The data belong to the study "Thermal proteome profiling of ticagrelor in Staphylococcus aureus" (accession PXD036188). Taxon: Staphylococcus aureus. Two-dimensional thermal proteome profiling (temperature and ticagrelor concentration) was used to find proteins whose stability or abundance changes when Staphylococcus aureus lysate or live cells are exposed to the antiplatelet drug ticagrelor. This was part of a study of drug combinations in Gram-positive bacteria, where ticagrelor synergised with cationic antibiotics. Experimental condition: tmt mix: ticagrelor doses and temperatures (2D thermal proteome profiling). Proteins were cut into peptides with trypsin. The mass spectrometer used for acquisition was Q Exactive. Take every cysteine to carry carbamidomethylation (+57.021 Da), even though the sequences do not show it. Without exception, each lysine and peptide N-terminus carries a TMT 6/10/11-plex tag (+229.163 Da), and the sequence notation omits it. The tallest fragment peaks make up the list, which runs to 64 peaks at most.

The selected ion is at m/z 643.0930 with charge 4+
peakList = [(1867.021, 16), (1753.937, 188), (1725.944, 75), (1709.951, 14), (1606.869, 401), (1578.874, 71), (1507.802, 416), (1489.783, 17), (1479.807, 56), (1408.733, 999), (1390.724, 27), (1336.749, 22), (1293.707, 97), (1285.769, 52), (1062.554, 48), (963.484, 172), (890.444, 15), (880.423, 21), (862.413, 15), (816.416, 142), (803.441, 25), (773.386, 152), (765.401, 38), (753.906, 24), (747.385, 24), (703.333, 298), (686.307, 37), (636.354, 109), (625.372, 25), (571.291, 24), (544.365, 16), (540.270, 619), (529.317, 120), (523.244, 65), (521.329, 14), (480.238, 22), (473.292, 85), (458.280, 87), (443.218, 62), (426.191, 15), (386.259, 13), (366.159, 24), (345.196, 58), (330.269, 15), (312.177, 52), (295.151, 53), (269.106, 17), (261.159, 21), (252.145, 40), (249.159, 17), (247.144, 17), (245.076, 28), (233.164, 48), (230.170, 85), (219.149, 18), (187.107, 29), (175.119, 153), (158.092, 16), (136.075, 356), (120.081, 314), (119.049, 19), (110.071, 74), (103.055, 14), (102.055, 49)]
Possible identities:
* DLADEYKDVVFIYPMHR, probability 99%
Mods: only the fixed ones; Theoretical neutral mass: 2568.3452 Da; Mass error: -0.9 ppm; Intensity explained: 93%; Cleavages seen: 14 of 16; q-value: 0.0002; Observed mass: 2568.343 Da
Annotation: b8 = 1408.733; y4 = 540.270; b9 = 1507.802; b10 = 1606.869; imm Y = 136.075; imm F = 120.081; y5 = 703.333; b11 = 1753.937; y7 = 963.484; y1 = 175.119; b5 = 773.386; y6 = 816.416; b3 = 529.317; int. YKD = 636.354; b7 = 1293.707; b2 = 458.280; whole tag = 230.170; int. KD = 473.292; a11 = 1725.944; imm H = 110.071; a10 = 1578.874; y4-NH3 = 523.244; y3 = 443.218; b1 = 345.196; a9 = 1479.807; y2-NH3 = 295.151; y2 = 312.177; imm E = 102.055; y8 = 1062.554; int. FI-CO = 233.164; int. DEYK = 765.401; y5-NH3 = 686.307; int. DE = 245.076; b8-H2O = 1390.724; int. PMH = 366.159; int. FI = 261.159; int. VF-CO = 219.149; int. VF = 247.144; int. MH = 269.106; b9-H2O = 1489.783; b12 = 1867.021; y1-NH3 = 158.092; y3-NH3 = 426.191; int. YK = 521.329